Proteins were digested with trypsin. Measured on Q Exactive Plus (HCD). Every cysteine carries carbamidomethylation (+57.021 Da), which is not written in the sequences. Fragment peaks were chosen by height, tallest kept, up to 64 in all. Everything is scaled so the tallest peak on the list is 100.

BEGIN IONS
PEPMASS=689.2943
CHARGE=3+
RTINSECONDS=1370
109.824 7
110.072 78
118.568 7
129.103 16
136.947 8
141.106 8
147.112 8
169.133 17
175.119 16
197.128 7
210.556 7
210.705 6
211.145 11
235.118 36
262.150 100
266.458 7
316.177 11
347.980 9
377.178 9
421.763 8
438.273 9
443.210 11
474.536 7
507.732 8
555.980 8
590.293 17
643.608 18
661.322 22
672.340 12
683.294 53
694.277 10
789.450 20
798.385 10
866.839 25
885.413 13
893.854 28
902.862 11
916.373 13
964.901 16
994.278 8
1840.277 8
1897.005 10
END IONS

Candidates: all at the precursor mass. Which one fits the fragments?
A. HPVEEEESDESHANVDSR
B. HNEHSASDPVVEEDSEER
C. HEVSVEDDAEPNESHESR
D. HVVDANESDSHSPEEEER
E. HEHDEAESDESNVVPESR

A
Matched ions (b and y): 14 for A, 2 for B, 4 for C, 2 for D and 4 for E.

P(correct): 99%
Marked peaks: Imm-H 110.072, internal PV-CO 169.133, y1+ 175.119, internal PV 197.128, b2+ 235.118, y2+ 262.150, b3-H2O+ 316.177, y3+ 377.178, y8++ 443.210, y9++ 507.732, y5+ 590.293, y17+++ 643.608, y6+ 661.322, p-H2O+++ 683.294, b12-H2O++ 694.277, y7+ 798.385, y15++ 866.839, y8+ 885.413, b16-H2O++ 893.854, b16++ 902.862, y16++ 916.373, y17++ 964.901